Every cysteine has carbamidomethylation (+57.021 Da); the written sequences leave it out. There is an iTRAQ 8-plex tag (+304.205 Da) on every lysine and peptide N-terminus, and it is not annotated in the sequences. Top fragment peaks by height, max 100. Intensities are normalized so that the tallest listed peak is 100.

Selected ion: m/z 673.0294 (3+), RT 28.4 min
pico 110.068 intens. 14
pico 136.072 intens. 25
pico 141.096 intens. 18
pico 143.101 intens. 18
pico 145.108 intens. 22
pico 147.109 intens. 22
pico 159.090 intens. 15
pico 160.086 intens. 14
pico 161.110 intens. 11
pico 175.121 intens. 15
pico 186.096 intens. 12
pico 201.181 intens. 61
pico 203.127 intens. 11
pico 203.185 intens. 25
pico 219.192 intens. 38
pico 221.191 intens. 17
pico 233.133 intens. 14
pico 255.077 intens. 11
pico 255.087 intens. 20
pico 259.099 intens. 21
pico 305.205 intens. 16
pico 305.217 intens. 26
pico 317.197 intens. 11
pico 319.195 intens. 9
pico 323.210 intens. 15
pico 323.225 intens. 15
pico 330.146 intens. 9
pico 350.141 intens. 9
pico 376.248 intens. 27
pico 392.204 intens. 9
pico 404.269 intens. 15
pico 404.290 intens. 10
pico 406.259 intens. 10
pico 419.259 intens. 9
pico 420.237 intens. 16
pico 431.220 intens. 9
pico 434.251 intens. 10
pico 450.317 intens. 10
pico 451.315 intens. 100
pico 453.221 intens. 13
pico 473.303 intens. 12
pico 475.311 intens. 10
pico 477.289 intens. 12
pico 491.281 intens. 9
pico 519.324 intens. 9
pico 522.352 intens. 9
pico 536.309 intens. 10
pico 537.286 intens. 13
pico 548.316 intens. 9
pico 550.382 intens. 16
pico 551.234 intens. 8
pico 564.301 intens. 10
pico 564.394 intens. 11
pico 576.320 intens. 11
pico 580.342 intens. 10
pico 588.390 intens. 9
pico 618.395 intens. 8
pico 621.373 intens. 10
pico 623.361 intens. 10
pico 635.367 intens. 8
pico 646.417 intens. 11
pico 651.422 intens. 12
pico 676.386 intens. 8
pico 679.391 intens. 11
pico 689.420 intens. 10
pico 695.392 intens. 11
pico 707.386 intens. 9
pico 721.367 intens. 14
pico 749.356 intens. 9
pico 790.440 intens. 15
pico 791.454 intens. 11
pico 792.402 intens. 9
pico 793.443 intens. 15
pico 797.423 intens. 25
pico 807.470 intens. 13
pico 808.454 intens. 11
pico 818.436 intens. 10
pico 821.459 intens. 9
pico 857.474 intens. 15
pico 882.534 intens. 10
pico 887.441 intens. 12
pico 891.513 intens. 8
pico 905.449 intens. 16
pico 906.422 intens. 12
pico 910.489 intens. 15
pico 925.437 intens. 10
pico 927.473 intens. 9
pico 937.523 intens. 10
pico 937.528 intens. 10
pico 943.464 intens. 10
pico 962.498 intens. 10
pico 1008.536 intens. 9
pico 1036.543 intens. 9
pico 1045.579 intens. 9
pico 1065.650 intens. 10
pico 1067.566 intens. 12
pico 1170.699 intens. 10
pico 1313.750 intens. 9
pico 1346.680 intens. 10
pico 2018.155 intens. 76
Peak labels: 451.315: y1, 797.423: y3, 491.281: y5²⁺, 376.248: b1, 477.289: b2, 721.367: b4, 1036.543: b7, 905.449: b6-H2O, 159.090: imm. W
ID: ATEDTTLAICWK, probability 99%
Modifications: only the fixed ones | Elemental formula: C75[13C]14H145N21[15N]2O27S | Precursor error: -7.3 ppm | Intensity explained: 15% | Backbone bonds with an ion: 6 of 11 | Protein: Peptidase A1 domain-containing protein (Ahy_Scaffold5g107794, A0A444WQ69) | Residues: 324-335 | Precursor neutral mass: 2016.066 Da | Stretches of unproven order: E3-D4, T5-L7, A8-I9, C10-W11

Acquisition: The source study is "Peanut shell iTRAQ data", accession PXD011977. Origin (species): Arachis hypogaea. Sample details: run type: fraction series; material: shell; extract: high-pH reversed-phase peptide fraction; itraq channels: mixed treatment conditions. Proteolytic enzyme: trypsin. Recorded on TripleTOF 5600.